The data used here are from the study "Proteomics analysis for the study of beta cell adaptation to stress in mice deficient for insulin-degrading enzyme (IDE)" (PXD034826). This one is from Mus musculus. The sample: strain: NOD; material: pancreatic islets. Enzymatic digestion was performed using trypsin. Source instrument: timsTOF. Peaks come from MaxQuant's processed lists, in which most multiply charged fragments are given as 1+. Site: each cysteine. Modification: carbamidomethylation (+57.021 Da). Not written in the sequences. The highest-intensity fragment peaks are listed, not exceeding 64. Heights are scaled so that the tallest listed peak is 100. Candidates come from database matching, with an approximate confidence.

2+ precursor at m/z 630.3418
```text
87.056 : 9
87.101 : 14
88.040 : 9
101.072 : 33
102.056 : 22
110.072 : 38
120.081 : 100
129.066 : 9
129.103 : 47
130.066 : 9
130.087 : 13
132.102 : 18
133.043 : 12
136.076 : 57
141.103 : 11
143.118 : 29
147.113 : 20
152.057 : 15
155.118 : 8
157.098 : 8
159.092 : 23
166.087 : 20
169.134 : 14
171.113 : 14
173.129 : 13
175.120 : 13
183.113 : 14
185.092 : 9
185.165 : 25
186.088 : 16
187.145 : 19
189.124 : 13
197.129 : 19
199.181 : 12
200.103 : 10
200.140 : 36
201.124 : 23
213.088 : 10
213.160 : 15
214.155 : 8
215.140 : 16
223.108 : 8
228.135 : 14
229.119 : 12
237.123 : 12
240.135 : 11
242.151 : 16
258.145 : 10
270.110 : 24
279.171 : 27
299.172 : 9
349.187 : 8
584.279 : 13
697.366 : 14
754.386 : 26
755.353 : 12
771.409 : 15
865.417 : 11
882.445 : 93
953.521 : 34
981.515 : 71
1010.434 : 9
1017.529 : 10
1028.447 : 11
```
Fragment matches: 166.087 [y1+ +F], 279.171 [y2+ +L], 584.279 [b5+], 697.366 [b6+ +L], 349.187 [b6++], 754.386 [b7+ +G], 882.445 [b8+ +Q], 981.515 [b9+ +V], 865.417 [b8-NH3+], 953.521 [a9+], 299.172 [LGQ internal], 87.056 [imm N], 101.072 [imm Q], 102.056 [imm E], 120.081 [imm F]
Possible sequences:
#1 RPSENLGQVLF 99%
Modified residues: none
Molecular formula: C56H90N16O17
Theoretical neutral mass: 1258.6670 Da
Intensity explained: 38%
Bonds covered: 6 of 10
Peptide ends: one end was not made by the enzyme
Stretches of unproven order: R1-N5